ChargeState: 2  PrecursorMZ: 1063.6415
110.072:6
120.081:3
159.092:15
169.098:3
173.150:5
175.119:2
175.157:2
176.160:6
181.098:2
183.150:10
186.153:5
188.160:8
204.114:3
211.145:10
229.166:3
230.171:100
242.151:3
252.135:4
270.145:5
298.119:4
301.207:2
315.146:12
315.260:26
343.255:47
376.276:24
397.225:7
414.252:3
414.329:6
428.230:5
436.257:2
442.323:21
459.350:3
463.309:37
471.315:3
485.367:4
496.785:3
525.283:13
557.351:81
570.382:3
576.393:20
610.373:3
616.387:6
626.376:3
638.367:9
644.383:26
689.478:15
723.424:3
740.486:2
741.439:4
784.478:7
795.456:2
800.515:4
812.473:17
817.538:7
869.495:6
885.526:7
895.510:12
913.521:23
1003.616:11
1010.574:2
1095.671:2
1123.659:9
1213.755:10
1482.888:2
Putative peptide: (tmt)-LVDSPATPIWQLISK(tmt) (confidence 99%)
Molecular formula: C94[13C]8H166N20[15N]2O26; Theoretical neutral mass: 2125.2553 Da; Mass error: +6.2 ppm; Share of listed intensity explained: 88%; Bonds covered: 14 of 14; Observed mass: 2125.268 Da; Residues the ladder does not order: none
Fragment assignments:
ion	m/z
y1	376.276
y2	463.309
y3	576.393
y4	689.478
y5	817.538
y6	1003.616
y8	1213.755
y11	1482.888
b1	343.255
b2	442.323
b3	557.351
b4	644.383
b5	741.439
b6	812.473
b7	913.521
b8	1010.574
b9	1123.659
y5-NH3	800.515
b4-H2O	626.376
b5-H2O	723.424
b7-H2O	895.510
a1	315.260
a2	414.329
a4	616.387
a6	784.478
a7	885.526
a9	1095.671
int(PA)	169.098
int(PI-CO)	183.150
int(PI)	211.145
int(QL)	242.151
int(PAT-H2O)	252.135
int(PAT)	270.145
int(WQ)	315.146
int(PIW)	397.225
int(IWQ)	428.230
int(PIWQ)	525.283
int(PIWQL)	638.367
imm. W	159.092
whole tag	230.171

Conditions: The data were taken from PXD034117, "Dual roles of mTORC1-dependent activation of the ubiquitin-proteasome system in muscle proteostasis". The sample originates from Mus musculus. Sample conditions: material: skeletal muscle. Protease: trypsin. The mass spectrometer used for acquisition was Q Exactive HF.